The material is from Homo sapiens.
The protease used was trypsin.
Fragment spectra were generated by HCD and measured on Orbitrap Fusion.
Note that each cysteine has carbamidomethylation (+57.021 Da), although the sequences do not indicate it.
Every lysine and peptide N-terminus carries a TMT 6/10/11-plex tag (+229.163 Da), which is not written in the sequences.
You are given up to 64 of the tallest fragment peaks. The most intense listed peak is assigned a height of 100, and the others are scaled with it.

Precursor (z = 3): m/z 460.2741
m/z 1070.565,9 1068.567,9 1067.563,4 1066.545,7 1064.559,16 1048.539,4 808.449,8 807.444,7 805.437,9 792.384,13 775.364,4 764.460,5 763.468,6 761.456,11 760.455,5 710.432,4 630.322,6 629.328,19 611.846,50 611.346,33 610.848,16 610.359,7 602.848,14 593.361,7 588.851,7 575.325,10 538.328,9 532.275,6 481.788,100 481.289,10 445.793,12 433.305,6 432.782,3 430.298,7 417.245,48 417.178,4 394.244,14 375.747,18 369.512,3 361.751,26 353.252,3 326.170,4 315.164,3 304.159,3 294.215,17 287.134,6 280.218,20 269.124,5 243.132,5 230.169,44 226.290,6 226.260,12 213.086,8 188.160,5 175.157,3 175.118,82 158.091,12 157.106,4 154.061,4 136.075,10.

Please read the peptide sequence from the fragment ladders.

Precursor at m/z 460.2741 and 3+, hence neutral mass 1377.800 Da.

From a start of water plus a proton (19.018), the y ions read from the C-terminal end:
y1 175.118: +156.100 = R
y2 304.159: +129.041 = E
y3 417.245: +113.086 = L/I
y4 532.275: +115.030 = D
y5 629.328: +97.053 = P
y6 792.384: +163.056 = Y
From: last y ion; to: whole peptide (MH+); difference: 586.42 = K(+229.16) with the terminal +229.16

Match: KYPDLER, calculated mass 1377.802 Da. The masses do not tell L from I, so that choice is not read from the ladders.

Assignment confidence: almost certain
Peak identities:
- immonium Y, 136.08
- y1-H2O+, 157.11
- y1-NH3+, 158.09
- y1+, 175.12
- int PD, 213.09
- cleaved tag, 230.17
- int LE, 243.13
- y2-NH3+, 287.13
- b1++, 294.22
- y2+, 304.16
- y5++, 315.16
- int PDL, 326.17
- b2++, 375.75
- y3+, 417.25
- b4++, 481.79
- y4+, 532.28
- b5++, 538.33
- b6++, 602.85
- y5+, 629.33
- y6-NH3+, 775.36
- y6+, 792.38